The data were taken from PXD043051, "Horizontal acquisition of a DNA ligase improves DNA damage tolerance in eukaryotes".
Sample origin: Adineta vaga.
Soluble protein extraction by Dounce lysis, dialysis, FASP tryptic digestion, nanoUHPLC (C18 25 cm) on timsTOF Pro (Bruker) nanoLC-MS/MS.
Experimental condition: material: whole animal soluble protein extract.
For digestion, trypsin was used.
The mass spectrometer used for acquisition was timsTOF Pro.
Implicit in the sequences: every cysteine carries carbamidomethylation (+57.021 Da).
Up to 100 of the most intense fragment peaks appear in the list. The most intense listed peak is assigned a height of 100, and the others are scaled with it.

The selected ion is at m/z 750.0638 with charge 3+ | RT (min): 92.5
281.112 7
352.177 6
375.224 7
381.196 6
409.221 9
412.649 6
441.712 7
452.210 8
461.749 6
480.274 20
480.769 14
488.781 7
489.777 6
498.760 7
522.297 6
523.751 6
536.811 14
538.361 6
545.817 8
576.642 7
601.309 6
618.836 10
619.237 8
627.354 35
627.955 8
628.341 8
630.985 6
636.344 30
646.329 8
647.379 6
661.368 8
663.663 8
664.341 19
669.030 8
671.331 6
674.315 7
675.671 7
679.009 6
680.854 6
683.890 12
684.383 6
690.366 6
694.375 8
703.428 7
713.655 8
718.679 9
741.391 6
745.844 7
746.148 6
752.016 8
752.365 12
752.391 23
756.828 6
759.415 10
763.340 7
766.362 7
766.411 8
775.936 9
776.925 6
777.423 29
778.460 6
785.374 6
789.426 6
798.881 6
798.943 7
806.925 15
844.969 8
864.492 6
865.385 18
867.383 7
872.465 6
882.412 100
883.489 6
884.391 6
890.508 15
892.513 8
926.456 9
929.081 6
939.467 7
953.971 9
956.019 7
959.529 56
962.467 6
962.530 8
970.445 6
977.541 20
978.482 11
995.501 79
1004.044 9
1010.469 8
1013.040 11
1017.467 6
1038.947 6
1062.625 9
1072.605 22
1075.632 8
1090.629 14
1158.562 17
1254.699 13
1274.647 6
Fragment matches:
y7: 882.412
y8: 995.501
b9-H2O: 959.529
b11²⁺: 627.354
y5: 636.344
b7: 777.423
b10-H2O: 1072.605
b9-H2O²⁺: 480.274
b9: 977.541
b6: 664.341
y7-NH3: 865.385
y9: 1158.562
b14²⁺: 806.925
b8: 890.508
b10: 1090.629
b9-NH3²⁺: 480.769
b10-H2O²⁺: 536.811
b12²⁺: 683.890
y8-NH3: 978.482
b7-H2O: 759.415
b11-NH3²⁺: 618.836
a10: 1062.625
b10²⁺: 545.817
b6-H2O: 646.329
y7²⁺: 441.712
y4: 522.297
y11-NH3²⁺: 671.331
Peptide: EALHVNILSLYLMDNVYAR(me)
Confidence: uncertain, 60%
Also possible: EALHVNILSLYLMD(me)NVYAR [outside chance, 15%]
Same sequence; the site is what is uncertain.